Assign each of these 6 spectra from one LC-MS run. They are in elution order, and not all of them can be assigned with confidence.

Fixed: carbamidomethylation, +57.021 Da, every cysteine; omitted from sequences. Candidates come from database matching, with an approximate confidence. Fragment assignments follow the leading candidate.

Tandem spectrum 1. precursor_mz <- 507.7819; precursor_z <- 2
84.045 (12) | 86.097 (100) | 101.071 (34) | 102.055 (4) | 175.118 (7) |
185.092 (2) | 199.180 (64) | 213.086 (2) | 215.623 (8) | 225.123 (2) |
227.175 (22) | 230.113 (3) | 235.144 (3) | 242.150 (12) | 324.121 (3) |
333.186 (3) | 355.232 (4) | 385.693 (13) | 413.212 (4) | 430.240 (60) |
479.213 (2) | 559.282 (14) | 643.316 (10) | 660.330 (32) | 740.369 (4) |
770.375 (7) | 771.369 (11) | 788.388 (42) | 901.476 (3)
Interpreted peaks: 86.097 immonium L/I | 199.180 a2 | 430.240 y4 | 788.388 y7 | 101.071 immonium Q | 660.330 y6 | 227.175 b2 | 559.282 y5 | 385.693 y7-18^2+ | 242.150 internal LQ | 84.045 immonium E-18 | 771.369 y7-17 | 215.623 y4^2+ | 770.375 y7-18 | 175.118 y1 | 355.232 b3 | 413.212 y4-17 | 102.055 immonium E | 230.113 internal QT | 901.476 y8 | 333.186 y3
Suggested sequence: LLQTEPGTR
Est. probability: 0.99
Modifications: none | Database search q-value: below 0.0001 | Observed mass: 1013.549 Da

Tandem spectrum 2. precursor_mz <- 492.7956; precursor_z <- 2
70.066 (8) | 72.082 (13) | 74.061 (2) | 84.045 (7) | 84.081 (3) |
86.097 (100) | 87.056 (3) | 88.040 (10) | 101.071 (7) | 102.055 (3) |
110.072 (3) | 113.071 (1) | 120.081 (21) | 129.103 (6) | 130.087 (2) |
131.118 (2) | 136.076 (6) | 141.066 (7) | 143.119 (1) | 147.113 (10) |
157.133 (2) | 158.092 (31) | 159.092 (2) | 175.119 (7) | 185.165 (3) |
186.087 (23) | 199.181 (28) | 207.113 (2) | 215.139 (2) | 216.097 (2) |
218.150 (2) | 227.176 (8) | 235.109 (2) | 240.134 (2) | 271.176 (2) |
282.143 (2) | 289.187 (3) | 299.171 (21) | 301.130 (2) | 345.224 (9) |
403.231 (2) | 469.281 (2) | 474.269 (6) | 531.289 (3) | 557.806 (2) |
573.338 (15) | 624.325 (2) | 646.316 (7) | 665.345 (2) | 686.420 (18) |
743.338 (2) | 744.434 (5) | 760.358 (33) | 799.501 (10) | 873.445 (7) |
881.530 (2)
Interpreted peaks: 86.097 immonium L/I | 158.092 a2 | 199.181 internal LL-28 | 186.087 b2 | 299.171 b3 | 686.420 y7 | 573.338 y6 | 72.082 immonium V | 799.501 y8 | 147.113 y1 | 227.176 internal LL | 129.103 y1-18 | 474.269 y5 | 84.081 immonium K-17 | 289.187 y3 | 87.056 a1 | 282.143 b3-17 | 271.176 a3 | 218.150 y2 | 403.231 y4 | 130.087 y1-17
Suggested sequence: NALLVANAAK
Est. probability: 0.99
Modifications: none | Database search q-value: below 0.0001 | Observed mass: 983.577 Da

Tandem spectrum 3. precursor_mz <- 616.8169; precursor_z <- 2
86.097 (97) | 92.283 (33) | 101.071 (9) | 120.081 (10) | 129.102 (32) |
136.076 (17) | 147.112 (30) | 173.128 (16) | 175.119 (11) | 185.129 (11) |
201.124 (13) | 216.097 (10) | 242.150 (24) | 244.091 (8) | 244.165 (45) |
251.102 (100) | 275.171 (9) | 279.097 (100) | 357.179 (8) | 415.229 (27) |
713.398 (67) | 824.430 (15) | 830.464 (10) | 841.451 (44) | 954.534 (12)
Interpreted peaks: 279.097 b2 | 251.102 a2 | 86.097 immonium L/I | 713.398 y7 | 244.165 y2 | 841.451 y8 | 129.102 y1-18 | 147.112 y1 | 415.229 y4 | 242.150 internal LQ | 136.076 immonium Y | 824.430 y8-17 | 954.534 y9 | 101.071 immonium Q
Suggested sequence: DYLQGQIGNPK
Est. probability: 0.99
Modifications: none | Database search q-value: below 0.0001 | Observed mass: 1231.619 Da

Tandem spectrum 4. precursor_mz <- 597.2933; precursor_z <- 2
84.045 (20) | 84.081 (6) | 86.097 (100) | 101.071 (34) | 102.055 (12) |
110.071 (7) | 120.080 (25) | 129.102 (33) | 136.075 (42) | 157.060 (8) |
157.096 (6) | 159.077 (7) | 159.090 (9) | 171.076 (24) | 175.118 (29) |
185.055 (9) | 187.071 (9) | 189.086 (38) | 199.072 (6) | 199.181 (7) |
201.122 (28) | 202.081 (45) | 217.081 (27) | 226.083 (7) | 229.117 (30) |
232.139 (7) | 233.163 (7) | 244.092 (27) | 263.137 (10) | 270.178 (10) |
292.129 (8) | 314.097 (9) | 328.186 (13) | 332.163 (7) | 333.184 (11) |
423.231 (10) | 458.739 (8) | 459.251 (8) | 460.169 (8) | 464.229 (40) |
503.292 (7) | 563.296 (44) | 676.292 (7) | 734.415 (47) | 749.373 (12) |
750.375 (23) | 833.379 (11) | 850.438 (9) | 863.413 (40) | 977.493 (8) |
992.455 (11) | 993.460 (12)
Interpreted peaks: 86.097 immonium L/I | 734.415 y6 | 189.086 a2 | 101.071 immonium Q | 175.118 y1 | 217.081 b2 | 120.080 immonium F | 84.045 immonium E-18 | 102.055 immonium E | 423.231 y3 | 977.493 y8 | 460.169 b4 | 199.072 b2-18
Suggested sequence: SEQDPTLTFR
Est. probability: 0.90
Modifications: none | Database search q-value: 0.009 | Observed mass: 1192.572 Da

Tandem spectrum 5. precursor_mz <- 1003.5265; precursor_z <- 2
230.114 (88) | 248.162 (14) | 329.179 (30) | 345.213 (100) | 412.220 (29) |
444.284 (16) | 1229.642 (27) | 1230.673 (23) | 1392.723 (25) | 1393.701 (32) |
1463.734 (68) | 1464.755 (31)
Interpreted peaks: 345.213 y3 | 230.114 b2 | 1463.734 y14 | 329.179 b3 | 412.220 b4-18 | 1229.642 y12 | 1392.723 y13 | 444.284 y4 | 248.162 y2
Suggested sequence: TQVTIAYDQLADGSVVPTK
Est. probability: 0.90
Modifications: none | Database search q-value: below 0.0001 | Observed mass: 2005.038 Da

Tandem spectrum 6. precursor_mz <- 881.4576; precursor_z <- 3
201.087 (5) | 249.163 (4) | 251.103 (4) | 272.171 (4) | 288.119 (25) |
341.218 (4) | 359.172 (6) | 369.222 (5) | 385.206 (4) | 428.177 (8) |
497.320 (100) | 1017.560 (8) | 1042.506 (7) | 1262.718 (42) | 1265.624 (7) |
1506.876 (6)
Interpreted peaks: 497.320 y4 | 1262.718 y12 | 288.119 b3 | 1017.560 y19^2+ | 359.172 internal NML | 201.087 internal AE | 251.103 internal YS | 249.163 y4^2+
Suggested sequence: SAEYSATAIQNMLPAILQAGDPPRK
Est. probability: 0.60
Observed mass: 2641.351 Da

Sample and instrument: Recorded for this sample: organism: Thalassiosira pseudonana; strain: CCMP1335; material: whole cells; treatment: zinc added (no cobalt); time: log phase; medium: EDTA-buffered trace metal seawater medium. The digesting enzyme was trypsin. The instrument was Q Exactive.